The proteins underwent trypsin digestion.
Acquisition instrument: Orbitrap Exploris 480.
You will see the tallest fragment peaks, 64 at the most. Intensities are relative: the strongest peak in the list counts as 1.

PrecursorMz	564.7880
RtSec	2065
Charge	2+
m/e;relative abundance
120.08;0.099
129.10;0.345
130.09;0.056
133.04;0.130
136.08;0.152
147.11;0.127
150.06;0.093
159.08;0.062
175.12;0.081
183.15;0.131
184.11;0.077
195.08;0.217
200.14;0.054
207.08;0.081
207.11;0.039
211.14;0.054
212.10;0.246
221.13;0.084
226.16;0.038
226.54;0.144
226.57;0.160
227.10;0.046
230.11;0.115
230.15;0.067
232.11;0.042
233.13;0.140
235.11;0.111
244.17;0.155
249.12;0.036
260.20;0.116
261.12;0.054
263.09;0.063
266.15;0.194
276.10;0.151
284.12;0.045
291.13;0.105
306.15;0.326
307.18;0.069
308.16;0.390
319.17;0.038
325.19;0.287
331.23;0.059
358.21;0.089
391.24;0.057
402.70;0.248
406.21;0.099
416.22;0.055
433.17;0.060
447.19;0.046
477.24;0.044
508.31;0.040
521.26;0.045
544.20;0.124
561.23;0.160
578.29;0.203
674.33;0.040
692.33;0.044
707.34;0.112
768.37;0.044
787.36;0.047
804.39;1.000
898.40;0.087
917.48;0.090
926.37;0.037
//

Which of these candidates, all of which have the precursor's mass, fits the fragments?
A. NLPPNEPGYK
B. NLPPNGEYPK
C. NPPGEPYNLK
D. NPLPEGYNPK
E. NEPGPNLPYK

Answer D: NPLPEGYNPK. Series b and y, matched ions: 5 for A, 6 for B, 4 for C, 10 for D and 1 for E.

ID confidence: very strong, 99%
Assignments: y1-H2O = 129.10, y1-NH3 = 130.09, imm(Y) = 136.08, y1 = 147.11, internal PL-CO = 183.15, a2 = 184.11, b2-NH3 = 195.08, internal PL = 211.14, b2 = 212.10, y2-H2O = 226.16, internal PE = 227.10, y2 = 244.17, internal PEG = 284.12, b3-H2O = 307.18, b3-NH3 = 308.16, b3 = 325.19, y3 = 358.21, y7(2+) = 402.70, internal PEGY = 447.19, internal PEGYN = 561.23, y5 = 578.29, y6 = 707.34, y7-NH3 = 787.36, y7 = 804.39, y8 = 917.48